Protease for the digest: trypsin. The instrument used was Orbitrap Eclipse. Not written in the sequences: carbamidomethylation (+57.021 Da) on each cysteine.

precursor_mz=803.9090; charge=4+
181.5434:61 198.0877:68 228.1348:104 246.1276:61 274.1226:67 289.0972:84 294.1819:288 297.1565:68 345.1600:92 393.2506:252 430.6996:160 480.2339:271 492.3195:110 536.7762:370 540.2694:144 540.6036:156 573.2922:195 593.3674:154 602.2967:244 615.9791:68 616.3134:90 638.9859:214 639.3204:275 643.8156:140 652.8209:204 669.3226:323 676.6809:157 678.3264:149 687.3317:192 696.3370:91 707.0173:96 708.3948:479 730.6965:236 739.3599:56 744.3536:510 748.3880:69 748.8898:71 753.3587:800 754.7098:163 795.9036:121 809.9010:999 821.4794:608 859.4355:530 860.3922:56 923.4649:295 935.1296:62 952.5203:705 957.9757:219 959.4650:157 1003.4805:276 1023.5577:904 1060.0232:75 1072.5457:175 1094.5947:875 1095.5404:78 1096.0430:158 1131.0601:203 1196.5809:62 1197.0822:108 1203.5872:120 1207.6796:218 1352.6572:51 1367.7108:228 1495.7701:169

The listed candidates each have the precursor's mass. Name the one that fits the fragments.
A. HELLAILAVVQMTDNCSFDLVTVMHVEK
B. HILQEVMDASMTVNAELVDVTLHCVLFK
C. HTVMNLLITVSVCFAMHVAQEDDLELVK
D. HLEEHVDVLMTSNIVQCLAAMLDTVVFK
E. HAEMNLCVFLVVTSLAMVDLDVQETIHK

Choose D, HLEEHVDVLMTSNIVQCLAAMLDTVVFK.

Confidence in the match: 99%
Assigned peaks: NI internal 228.1348, CL-CO internal 246.1276, CL internal 274.1226, QC internal 289.0972, y2 294.1819, CLA internal 345.1600, y3 393.2506, b7^2 430.6996, b8^2 480.2339, y4 492.3195, b9^2 536.7762, b14^3 540.2694, b14^3 13C 540.6036, b15^3 573.2922, y5 593.3674, b10^2 602.2967, b16^3 615.9791, b16^3 13C 616.3134, b11-H2O^2 643.8156, b11^2 652.8209, b17^3 669.3226, b12-H2O^2 687.3317, b12^2 696.3370, b18^3 707.0173, y6 708.3948, b19^3 730.6965, b13-H2O^2 744.3536, y13^2 748.3880, y13^2 13C 748.8898, b13^2 753.3587, b14^2 809.9010, y7 821.4794, b15^2 859.4355, b7 860.3922, b16^2 923.4649, y8 952.5203, b8 959.4650, b17^2 1003.4805, y9 1023.5577, b18^2 1060.0232, b9 1072.5457, y10 1094.5947, b19^2 1095.5404, b19^2 13C 1096.0430, b20^2 1131.0601, b21^2 1196.5809, b21^2 13C 1197.0822, b10 1203.5872, y11 1207.6796, b24-NH3^2 1352.6572, y12 1367.7108, y13 1495.7701